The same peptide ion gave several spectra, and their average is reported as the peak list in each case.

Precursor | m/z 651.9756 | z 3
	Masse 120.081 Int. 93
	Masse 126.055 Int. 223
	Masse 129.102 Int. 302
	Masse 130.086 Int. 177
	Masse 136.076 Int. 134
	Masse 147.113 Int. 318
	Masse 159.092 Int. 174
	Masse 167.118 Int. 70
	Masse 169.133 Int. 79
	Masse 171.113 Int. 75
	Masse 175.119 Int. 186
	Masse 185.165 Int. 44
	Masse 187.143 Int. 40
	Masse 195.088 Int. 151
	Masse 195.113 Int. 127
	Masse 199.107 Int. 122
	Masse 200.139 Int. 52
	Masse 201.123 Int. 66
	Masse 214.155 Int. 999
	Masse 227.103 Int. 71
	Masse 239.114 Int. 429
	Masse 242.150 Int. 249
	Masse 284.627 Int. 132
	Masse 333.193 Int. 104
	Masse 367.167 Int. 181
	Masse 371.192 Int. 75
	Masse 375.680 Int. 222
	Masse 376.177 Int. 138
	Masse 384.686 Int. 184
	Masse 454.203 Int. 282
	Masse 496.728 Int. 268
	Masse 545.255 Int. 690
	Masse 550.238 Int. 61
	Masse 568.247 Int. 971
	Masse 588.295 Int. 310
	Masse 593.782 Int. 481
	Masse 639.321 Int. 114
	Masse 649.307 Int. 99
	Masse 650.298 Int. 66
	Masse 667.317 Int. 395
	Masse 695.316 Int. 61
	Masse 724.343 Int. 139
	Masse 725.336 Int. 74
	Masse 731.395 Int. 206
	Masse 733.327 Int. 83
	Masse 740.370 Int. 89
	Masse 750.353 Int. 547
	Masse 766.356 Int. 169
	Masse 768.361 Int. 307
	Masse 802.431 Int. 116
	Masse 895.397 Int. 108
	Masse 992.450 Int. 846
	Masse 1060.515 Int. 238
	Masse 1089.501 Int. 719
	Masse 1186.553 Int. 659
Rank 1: HTTNNVTPPPEAC(cam)TTWK
Estimated confidence: secure
Mods: carbamidomethylation on C13
Chemical formula: C84H128N24O28S
Theoretical neutral mass: 1952.9051 Da
Backbone bonds with an ion: 12 of 16
Protein: Iron-sulfur cluster repair protein YtfE (ytfE, P69506)
Order taken from the database: H1-T2, T3-N4, C13-T15
Labelled peaks: y(1)-18 at 129.10 | y(1)-17 at 130.09 | y(1) at 147.11 | imm W at 159.09 | int. PP-28 at 167.12 | int. TP-28 at 171.11 | int. PP at 195.11 | int. TP at 199.11 | int. VT at 201.12 | int. PE at 227.10 | b(2) at 239.11 | b(5)^2 at 284.63 | y(2) at 333.19 | b(7)-18^2 at 375.68 | b(7)-18^2+i at 376.18 | b(7)^2 at 384.69 | b(4) at 454.20 | y(8)^2 at 496.73 | y(9)^2 at 545.26 | b(5)-18 at 550.24 | b(5) at 568.25 | y(10)^2 at 593.78 | a(6) at 639.32 | b(6)-18 at 649.31 | b(6) at 667.32 | y(5) at 695.32 | a(7) at 740.37 | b(7)-18 at 750.35 | y(6) at 766.36 | b(7) at 768.36 | y(7) at 895.40 | y(8) at 992.45 | y(9) at 1089.50 | y(10) at 1186.55

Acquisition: Sample from Escherichia coli. Dissociation method: HCD.